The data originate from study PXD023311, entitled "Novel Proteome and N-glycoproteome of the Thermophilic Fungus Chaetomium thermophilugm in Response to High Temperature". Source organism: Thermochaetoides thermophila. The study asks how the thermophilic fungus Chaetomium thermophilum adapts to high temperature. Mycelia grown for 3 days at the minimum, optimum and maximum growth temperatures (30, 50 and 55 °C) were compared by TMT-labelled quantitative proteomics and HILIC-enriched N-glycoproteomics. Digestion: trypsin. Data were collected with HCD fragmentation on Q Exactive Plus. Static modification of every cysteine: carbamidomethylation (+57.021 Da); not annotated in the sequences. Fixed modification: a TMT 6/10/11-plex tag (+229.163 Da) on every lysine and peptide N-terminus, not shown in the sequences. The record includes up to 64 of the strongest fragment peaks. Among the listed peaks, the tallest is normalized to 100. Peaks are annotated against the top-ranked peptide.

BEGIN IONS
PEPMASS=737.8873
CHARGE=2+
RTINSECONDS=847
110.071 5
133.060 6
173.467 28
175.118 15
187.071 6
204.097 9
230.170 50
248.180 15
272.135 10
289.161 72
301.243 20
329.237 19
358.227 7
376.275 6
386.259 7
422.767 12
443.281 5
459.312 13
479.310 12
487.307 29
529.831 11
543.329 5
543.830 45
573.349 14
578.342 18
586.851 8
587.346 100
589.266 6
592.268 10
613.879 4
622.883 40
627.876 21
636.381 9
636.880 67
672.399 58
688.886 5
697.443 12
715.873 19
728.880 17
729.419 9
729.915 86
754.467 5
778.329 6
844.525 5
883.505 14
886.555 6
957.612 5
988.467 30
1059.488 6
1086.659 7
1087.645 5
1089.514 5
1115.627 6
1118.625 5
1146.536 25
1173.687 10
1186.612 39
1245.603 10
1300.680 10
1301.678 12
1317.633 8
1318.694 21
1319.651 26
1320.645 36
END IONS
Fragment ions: 175.118 (y1), 289.161 (y2), 592.268 (y5), 778.329 (y7), 988.467 (y9), 1089.514 (y10), 1146.536 (y11), 329.237 (b1), 386.259 (b2), 487.307 (b3), 697.443 (b5), 754.467 (b6), 883.505 (b7), 1186.612 (b10), 272.135 (y2-NH3), 301.243 (a1), 459.312 (a3), 728.880 (precursor-H2O^2+), 230.170 (whole tag)
Suggested sequence: VGTPLGESTDNR (prob. 99%)
Mods: only the fixed ones | Formula: C58[13C]4H104N17[15N]O23 | Intensity explained: 33% | Bond coverage: 8 of 11 | From protein: ASX DEUBAD domain-containing protein (CTHT_0028260, G0S7I5) | Organism: Chaetomium thermophilum